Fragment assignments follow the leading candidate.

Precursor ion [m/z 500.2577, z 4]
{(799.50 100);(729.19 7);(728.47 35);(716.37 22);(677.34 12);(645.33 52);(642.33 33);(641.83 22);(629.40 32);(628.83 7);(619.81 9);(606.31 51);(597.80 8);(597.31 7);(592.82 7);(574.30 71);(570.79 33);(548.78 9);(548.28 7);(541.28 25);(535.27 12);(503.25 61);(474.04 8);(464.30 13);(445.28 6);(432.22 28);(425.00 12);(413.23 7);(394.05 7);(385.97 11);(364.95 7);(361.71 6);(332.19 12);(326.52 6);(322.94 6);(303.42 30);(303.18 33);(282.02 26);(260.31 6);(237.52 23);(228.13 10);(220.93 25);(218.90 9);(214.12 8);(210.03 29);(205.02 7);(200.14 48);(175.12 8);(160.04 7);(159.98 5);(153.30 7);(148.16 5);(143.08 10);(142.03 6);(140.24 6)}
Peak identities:
* 143.08 = AA internal
* 175.12 = y1+
* 214.12 = AAA internal
* 303.18 = y2+
* 361.71 = b6-H2O++
* 413.23 = b3+
* 432.22 = y3+
* 503.25 = y4+
* 535.27 = b9++
* 541.28 = b4+
* 570.79 = b10++
* 574.30 = y5+
* 597.80 = b11-NH3++
* 606.31 = b11++
* 641.83 = b12++
* 642.33 = b12++ isotope
* 645.33 = y6+
* 677.34 = b13++
* 716.37 = y7+
Proposed sequence: RQQQKAEEAAAAAAAAEQR (prob. 99%)
PTMs: none | Elemental formula: C80H136N30O30 | Precursor error: -1.1 ppm | Species: Drosophila virilis | Precursor neutral mass: 1997.002 Da | Residues the ladder does not order: R1-Q3, K5-A9
Probable second peptide in the scan: AKAVALLNAK [z=2] - b2+ 200.14, y3+ 332.19, y4+ 445.28, y6+ 629.40, y7+ 728.47, y8+ 799.50

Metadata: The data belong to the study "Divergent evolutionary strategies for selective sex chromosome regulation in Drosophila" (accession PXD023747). Derived from Drosophila virilis. Recorded for this sample: treatment: FLAG-only control pull-down; extract: anti-FLAG affinity purification, on-bead tryptic digest. The protease here was trypsin. The fragmentation method was HCD, and the measurements were made on Q Exactive HF.